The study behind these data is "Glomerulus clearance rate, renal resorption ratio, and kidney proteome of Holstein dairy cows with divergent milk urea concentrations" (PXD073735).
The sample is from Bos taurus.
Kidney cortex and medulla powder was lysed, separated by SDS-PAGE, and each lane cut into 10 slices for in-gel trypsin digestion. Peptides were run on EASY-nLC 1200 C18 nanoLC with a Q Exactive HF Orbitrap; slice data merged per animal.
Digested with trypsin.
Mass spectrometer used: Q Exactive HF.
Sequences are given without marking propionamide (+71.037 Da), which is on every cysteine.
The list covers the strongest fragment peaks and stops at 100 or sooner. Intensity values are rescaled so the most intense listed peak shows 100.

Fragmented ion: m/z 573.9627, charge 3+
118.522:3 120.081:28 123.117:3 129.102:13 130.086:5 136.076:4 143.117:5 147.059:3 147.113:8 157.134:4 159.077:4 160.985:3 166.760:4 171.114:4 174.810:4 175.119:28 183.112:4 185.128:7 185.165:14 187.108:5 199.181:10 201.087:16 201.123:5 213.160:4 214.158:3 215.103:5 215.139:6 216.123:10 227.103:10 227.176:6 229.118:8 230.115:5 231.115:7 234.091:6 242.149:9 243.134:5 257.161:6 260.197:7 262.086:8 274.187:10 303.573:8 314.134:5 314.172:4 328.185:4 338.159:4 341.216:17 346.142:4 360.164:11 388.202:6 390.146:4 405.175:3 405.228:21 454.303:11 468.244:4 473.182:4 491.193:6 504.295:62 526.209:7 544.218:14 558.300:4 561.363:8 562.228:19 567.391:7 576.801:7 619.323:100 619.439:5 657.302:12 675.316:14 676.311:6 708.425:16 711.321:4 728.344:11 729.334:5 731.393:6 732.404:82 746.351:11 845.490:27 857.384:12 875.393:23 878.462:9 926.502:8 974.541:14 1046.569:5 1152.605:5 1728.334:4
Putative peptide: SCQTALAEILDVMVR
Estimated probability: 99%
PTMs: only the fixed ones
Calculated mass: 1718.8695 Da
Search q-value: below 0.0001
Source protein: Isoleucine--tRNA ligase, mitochondrial (IARS2, G3MWG4)
Location: 818-832
Species: Bos taurus
Order not shown by the fragments: S1-C2
Explained peaks:
y5 619.323
y6 732.404
y4 504.295
y1 175.119
y7 845.490
b8 875.393
y3 405.228
b5 562.228
int. AE 201.087
b6 675.316
b5-H2O 544.218
y8 974.541
b6-H2O 657.302
b8-H2O 857.384
b7-H2O 728.344
b7 746.351
int. IL-CO 199.181
y2 274.187
b2 262.086
int. LD 229.118
int. VM 231.115
int. AL 185.128
int. EI-CO 215.139
b4 491.193
int. IL 227.176
a2 234.091
y2-NH3 257.161
y3-NH3 388.202
int. EI 243.134
int. LD-CO 201.123
int. DV-CO 187.108
int. DV 215.103
int. QT 230.115
int. LDV 328.185
int. DVM 346.142
int. LAE 314.172
b4-H2O 473.182
b3 390.146
int. AL-CO 157.134
Likely co-fragmented peptide: VLQIIPESMFTSLLK (3+), giving y1 147.113, b2 213.160, y2 260.197, b3 341.216, b4 454.303, y5 561.363, b5 567.391, y6 708.425, y8 926.502, y10 1152.605